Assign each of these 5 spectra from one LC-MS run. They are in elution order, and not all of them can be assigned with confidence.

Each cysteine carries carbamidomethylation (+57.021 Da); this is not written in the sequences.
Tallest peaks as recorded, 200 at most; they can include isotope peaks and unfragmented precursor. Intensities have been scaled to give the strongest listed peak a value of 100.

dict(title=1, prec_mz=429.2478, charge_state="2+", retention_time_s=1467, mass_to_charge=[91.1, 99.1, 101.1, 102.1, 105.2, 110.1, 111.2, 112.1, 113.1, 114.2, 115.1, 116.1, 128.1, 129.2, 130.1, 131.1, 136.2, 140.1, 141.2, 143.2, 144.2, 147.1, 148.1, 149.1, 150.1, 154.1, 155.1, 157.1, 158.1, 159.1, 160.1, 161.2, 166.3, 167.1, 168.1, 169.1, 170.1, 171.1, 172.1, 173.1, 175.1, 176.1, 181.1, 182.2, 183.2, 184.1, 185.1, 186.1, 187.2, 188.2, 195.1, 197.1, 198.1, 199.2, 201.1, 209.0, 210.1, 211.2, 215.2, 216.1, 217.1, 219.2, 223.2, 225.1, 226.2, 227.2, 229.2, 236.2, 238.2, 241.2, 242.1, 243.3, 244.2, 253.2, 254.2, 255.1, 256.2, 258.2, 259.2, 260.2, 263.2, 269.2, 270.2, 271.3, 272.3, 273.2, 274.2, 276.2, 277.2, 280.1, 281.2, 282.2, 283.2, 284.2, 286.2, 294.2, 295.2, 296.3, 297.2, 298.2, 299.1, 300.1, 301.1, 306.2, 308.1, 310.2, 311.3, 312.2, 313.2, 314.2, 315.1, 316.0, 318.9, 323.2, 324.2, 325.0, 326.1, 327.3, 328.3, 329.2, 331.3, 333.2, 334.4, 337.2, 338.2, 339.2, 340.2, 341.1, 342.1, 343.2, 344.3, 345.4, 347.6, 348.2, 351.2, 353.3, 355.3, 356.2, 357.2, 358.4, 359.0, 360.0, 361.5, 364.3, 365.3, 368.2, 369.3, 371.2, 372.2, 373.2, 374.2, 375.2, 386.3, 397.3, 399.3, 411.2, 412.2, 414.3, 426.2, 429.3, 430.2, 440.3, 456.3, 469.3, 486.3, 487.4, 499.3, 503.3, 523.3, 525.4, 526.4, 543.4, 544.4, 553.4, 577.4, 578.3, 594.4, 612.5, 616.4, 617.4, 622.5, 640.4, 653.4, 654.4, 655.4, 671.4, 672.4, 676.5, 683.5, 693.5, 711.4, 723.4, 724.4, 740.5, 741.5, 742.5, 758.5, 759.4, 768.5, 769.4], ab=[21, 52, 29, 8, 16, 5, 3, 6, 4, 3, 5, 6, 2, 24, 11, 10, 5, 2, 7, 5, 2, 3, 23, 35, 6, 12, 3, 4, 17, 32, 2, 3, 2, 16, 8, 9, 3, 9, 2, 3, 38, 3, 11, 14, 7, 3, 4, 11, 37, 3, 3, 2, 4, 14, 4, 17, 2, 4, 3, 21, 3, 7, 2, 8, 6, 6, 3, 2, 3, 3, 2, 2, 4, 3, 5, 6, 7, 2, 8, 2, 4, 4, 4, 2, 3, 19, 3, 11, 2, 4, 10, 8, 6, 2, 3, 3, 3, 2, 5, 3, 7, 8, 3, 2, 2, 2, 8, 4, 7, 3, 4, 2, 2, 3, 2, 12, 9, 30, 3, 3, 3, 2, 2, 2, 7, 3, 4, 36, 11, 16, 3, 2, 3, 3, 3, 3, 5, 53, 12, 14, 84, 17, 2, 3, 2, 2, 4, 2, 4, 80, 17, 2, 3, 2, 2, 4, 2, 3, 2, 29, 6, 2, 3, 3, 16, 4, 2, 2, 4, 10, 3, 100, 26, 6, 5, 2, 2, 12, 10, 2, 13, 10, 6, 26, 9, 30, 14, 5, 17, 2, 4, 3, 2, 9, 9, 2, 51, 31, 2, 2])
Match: VSQGLPTR 0.99
Fragment assignments:
- 543.4: y5
- 373.2: y3
- 356.2: y3-NH3
- 758.5: y7
- 175.1: y1
- 187.2: b2
- 159.1: a2
- 759.4: y7 isotope
- 671.4: y6
- 544.4: y5 isotope
- 654.4: y6-NH3
- 158.1: y1-NH3
- 683.5: b7
- 374.2: y3 isotope
- 486.3: y4
- 672.4: y6 isotope
- 357.2: y3-NH3 isotope
- 276.2: y2
- 169.1: b2-H2O
- 655.4: y6-NH3 isotope
- 740.5: y7-H2O
- 297.2: b3-H2O
- 487.4: y4 isotope
- 372.2: b4

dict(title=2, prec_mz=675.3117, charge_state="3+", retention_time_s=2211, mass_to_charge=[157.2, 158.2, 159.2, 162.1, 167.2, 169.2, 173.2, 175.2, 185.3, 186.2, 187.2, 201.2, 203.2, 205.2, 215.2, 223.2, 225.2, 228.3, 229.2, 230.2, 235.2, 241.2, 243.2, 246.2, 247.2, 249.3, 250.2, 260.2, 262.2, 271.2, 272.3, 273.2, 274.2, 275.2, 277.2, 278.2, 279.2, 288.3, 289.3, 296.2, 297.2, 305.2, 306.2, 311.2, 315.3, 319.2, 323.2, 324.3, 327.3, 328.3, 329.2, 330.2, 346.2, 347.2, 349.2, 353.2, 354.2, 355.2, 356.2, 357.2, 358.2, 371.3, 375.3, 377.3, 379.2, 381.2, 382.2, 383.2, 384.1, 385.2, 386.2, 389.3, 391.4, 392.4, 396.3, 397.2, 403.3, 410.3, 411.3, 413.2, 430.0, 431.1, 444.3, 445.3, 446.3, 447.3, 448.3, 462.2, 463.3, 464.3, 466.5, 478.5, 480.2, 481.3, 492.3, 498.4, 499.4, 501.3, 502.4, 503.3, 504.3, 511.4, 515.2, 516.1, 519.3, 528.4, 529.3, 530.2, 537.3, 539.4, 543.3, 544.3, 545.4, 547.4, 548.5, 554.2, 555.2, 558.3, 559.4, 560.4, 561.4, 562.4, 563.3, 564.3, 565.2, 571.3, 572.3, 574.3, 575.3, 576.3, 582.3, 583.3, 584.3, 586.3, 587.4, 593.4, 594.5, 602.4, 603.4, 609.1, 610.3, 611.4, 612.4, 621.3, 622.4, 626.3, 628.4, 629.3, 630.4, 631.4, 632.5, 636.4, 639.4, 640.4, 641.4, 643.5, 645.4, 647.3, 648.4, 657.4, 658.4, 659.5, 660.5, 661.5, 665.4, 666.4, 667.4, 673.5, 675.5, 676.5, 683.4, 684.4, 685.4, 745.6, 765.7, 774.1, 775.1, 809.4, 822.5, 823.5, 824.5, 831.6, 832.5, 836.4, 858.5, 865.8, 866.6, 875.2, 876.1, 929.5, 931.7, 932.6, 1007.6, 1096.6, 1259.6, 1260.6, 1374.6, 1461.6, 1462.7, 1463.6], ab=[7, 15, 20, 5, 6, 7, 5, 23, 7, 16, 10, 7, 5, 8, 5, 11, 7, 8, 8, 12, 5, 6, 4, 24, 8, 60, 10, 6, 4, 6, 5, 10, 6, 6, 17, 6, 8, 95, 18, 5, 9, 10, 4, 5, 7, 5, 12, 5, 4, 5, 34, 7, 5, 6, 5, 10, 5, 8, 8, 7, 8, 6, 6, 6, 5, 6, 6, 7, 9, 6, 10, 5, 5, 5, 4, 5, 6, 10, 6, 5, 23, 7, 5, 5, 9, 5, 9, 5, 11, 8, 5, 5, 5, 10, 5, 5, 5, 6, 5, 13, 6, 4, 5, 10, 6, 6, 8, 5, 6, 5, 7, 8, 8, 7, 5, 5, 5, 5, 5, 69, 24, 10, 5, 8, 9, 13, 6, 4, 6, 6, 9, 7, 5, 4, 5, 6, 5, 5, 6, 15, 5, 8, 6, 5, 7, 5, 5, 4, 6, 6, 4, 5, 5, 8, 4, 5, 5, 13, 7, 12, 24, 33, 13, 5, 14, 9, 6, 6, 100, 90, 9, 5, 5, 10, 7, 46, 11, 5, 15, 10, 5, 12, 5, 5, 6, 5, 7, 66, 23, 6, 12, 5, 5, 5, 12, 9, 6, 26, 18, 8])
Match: MVCGLPDYDADELLDAAR 0.90
Fragment assignments:
- 1461.6: b13-H2O
- 246.2: y2
- 658.4: b6 or y6
- 175.2: y1
- 159.2: y3^2+
- 1462.7: b13-H2O isotope
- 158.2: y1-NH3
- 273.2: y5^2+
- 448.3: b4
- 228.3: y2-H2O
- 545.4: y5
- 543.3: b5-H2O
- 203.2: a2

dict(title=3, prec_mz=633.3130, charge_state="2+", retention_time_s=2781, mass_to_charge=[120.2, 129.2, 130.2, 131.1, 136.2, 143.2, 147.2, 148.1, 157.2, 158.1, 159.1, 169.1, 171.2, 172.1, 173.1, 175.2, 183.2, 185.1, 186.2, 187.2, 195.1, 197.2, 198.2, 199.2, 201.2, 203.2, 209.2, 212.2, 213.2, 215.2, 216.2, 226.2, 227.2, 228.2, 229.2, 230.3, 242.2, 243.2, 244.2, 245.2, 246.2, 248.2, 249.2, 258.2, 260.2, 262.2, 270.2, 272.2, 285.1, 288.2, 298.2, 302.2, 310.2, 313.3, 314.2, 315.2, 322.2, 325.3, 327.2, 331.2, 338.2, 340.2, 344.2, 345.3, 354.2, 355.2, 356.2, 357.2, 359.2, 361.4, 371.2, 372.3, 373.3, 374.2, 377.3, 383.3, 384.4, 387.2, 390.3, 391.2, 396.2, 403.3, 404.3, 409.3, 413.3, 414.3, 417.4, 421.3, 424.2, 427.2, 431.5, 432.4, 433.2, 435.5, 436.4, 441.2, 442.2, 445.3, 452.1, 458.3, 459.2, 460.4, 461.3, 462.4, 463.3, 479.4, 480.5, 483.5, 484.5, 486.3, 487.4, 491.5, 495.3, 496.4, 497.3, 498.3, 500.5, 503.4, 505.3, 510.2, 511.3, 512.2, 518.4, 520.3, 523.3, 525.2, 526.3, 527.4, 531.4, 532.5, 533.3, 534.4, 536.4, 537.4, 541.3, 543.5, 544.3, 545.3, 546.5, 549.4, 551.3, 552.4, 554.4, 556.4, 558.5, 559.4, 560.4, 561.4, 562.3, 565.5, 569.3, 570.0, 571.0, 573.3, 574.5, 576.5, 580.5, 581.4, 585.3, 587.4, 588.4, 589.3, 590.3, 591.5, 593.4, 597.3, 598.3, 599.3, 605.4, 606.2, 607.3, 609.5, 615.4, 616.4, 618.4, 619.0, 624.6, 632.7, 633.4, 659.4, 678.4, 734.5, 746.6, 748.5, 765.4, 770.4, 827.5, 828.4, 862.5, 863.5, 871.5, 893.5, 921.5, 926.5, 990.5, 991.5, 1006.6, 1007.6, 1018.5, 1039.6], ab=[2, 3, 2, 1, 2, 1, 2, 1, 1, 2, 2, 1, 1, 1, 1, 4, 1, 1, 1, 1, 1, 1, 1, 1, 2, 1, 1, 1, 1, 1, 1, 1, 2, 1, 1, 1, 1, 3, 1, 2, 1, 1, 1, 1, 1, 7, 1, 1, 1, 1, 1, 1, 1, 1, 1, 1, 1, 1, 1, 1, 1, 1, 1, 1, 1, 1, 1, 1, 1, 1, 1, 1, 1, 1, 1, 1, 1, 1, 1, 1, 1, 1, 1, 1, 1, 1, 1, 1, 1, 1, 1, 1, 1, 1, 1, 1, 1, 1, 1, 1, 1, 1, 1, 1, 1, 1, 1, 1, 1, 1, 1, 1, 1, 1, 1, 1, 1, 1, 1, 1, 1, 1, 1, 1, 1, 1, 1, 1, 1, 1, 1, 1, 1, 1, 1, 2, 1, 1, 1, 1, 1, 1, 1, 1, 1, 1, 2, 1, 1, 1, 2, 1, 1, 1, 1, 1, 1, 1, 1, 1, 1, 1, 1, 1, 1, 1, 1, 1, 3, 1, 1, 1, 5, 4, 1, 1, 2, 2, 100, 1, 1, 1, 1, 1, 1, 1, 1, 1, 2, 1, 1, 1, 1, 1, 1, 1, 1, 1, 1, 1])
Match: KM(+15.99)QPCPYVAR 0.95
Fragment assignments:
- 175.2: y1
- 605.4: y5
- 136.2: Y immonium
- 862.5: y7
- 624.6: precursor-H2O^2+
- 765.4: y6
- 248.2: a2
- 863.5: y7 isotope
- 990.5: y8
- 921.5: b7
- 258.2: b2-H2O
- 991.5: y8 isotope
- 606.2: y5 isotope

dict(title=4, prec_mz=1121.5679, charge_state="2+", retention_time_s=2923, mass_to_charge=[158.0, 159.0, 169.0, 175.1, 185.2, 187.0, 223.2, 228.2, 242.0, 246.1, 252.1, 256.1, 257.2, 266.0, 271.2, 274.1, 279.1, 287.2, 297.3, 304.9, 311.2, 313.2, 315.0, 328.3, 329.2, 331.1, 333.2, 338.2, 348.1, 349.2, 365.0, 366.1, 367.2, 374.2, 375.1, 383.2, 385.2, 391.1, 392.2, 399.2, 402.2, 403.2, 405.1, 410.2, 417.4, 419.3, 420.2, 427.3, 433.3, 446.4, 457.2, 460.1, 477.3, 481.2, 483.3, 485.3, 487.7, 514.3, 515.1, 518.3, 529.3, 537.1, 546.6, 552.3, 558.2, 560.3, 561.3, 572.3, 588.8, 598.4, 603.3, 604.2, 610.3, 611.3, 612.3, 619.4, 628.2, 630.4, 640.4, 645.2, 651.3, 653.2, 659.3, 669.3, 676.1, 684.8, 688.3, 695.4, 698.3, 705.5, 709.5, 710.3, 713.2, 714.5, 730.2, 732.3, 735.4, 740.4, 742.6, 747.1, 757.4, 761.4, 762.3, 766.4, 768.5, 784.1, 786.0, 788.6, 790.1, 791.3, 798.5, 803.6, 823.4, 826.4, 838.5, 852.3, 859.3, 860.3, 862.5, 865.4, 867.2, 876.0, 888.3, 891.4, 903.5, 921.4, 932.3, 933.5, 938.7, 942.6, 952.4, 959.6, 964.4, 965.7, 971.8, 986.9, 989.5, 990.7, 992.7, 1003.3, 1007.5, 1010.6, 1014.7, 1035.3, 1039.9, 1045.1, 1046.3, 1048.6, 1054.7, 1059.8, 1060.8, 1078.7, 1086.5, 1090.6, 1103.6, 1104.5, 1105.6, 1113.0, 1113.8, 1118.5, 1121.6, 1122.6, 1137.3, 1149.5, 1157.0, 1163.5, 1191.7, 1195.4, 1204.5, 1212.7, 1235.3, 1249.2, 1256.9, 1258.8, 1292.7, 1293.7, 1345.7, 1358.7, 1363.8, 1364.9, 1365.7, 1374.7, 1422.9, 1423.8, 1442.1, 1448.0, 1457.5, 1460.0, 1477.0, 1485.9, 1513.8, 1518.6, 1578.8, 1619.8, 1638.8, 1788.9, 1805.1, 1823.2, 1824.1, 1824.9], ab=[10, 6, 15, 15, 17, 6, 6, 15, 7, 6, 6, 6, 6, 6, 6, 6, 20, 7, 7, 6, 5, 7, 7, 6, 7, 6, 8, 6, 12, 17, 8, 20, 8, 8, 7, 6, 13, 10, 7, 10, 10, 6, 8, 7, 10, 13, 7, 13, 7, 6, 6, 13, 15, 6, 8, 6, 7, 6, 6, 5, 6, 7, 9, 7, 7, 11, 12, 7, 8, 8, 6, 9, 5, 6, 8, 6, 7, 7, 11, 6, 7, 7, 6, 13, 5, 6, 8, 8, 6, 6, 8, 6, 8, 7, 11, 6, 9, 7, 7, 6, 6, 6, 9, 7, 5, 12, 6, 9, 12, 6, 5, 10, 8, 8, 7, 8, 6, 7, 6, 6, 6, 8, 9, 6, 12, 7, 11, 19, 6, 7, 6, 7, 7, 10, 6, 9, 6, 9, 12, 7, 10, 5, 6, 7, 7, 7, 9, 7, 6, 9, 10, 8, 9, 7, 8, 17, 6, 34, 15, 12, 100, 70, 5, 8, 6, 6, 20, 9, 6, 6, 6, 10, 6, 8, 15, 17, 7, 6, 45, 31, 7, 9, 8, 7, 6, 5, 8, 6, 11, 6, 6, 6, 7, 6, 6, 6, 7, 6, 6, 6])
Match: QYGAGTSTIATTTGLSETEVVR 0.90
Fragment assignments:
- 1363.8: y13
- 1113.0: precursor-H2O^2+
- 1364.9: y13 isotope
- 1191.7: y11
- 933.5: b10-NH3
- 349.2: b3
- 175.1: y1
- 477.3: b5
- 1292.7: y12
- 561.3: b6-NH3
- 560.3: b6-H2O
- 402.2: b4-H2O
- 1090.6: y10
- 714.5: y6-H2O
- 766.4: b8
- 603.3: y5
- 989.5: y9
- 485.3: y4-NH3
- 862.5: b9-NH3

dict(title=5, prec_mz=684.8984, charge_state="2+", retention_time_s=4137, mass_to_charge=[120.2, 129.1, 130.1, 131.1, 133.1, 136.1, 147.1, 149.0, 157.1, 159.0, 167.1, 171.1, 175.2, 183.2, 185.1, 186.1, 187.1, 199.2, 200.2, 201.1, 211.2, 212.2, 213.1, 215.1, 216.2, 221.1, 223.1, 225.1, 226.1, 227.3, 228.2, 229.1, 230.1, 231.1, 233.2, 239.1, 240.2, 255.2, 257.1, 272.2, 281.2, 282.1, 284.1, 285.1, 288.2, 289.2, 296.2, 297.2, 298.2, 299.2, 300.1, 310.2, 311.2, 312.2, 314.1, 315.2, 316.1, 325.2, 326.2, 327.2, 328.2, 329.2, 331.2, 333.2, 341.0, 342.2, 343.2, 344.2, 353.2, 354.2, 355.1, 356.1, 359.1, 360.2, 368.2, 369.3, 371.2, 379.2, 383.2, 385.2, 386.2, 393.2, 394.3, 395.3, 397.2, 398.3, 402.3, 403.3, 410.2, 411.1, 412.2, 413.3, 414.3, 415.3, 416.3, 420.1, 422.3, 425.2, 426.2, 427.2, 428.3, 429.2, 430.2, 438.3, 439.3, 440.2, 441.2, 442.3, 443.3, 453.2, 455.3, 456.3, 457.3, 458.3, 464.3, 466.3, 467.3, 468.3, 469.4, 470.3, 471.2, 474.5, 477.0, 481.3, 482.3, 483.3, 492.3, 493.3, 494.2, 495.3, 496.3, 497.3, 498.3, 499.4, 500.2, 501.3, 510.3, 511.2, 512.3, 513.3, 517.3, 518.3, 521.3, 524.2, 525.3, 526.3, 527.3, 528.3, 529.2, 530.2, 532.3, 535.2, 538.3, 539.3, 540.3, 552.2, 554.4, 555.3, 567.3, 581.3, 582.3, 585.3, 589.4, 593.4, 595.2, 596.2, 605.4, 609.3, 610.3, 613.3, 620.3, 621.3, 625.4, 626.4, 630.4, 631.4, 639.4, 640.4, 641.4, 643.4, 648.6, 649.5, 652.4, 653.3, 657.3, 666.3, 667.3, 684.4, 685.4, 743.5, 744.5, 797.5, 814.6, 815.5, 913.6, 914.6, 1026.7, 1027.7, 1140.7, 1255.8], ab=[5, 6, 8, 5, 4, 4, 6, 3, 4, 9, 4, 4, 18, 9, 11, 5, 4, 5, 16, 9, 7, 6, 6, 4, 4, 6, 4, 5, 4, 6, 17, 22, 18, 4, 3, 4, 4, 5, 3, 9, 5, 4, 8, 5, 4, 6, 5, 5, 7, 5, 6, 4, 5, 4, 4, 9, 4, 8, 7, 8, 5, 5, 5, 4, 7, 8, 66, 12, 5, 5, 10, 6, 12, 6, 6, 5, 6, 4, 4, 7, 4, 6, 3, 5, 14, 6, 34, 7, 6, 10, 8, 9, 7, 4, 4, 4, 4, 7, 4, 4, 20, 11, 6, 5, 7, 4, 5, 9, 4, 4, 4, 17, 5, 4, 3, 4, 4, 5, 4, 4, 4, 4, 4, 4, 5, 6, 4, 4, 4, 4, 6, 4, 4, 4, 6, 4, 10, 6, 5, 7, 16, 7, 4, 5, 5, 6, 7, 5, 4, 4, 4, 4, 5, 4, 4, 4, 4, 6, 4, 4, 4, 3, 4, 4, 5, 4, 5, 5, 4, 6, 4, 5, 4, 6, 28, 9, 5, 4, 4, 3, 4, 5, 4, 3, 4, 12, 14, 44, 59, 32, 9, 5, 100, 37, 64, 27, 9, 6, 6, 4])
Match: LSETHVFVLVPK 0.35
Fragment assignments:
- 814.6: b7
- 343.2: y3
- 913.6: b8
- 815.5: b7 isotope
- 914.6: b8 isotope
- 456.3: y4
- 667.3: b6
- 413.3: b4-H2O
- 183.2: b2-H2O
- 201.1: b2
- 130.1: y1-NH3
- 555.3: y5
- 147.1: y1
- 457.3: y4 isotope

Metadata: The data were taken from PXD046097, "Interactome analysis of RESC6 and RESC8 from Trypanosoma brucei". The sample under study is from Trypanosoma brucei. Biotin labelling (100 µM, 20 min), mitochondrial isolation, streptavidin bead pulldown, SDS-aided on-bead precipitation and trypsin digestion; nano-LC on a 65 cm CSH C18 column, Orbitrap Fusion Lumos, DDA with HCD and ion trap MS2. Sample conditions: strain: procyclic form 29-13; material: mitochondrial extract; extract: streptavidin pulldown of biotinylated proteins; genotype: RESC6-TurboID, RESC14 RNAi. The digesting enzyme was trypsin. MS/MS on Orbitrap Fusion Lumos, fragmentation by HCD. Fragment tolerance: 0.5 m/z.